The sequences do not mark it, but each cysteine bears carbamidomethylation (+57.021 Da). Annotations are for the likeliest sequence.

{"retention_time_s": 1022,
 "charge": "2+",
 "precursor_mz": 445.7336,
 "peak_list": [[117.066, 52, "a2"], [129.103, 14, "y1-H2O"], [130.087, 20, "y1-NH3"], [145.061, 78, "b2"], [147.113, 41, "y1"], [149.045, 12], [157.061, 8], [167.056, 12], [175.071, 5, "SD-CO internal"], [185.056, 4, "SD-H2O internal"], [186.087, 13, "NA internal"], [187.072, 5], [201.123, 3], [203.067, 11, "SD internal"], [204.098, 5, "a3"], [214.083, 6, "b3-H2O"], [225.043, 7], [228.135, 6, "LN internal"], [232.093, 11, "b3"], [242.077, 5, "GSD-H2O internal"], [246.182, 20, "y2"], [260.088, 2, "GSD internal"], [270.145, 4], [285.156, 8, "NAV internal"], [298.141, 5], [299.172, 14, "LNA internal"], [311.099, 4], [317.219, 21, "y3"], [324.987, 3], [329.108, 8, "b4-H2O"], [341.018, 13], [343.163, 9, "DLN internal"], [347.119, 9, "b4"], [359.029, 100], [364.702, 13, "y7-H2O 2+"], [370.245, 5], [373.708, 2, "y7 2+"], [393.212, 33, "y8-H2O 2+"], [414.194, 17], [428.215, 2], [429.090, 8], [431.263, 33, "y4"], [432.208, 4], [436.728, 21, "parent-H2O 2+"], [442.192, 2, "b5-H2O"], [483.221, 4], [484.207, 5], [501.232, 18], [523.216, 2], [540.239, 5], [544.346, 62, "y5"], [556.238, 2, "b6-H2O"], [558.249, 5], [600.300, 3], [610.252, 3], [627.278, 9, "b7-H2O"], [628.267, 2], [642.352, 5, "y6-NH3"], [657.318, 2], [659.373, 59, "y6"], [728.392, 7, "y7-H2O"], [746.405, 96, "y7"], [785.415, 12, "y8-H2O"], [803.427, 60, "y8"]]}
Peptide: SGSDLNAVK (almost certain)
Modified residues: none
Calculated monoisotopic mass: 889.4505 Da
Error: +2.4 ppm
Taxon: Homo sapiens

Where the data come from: Species: Homo sapiens. Fragmentation method: HCD.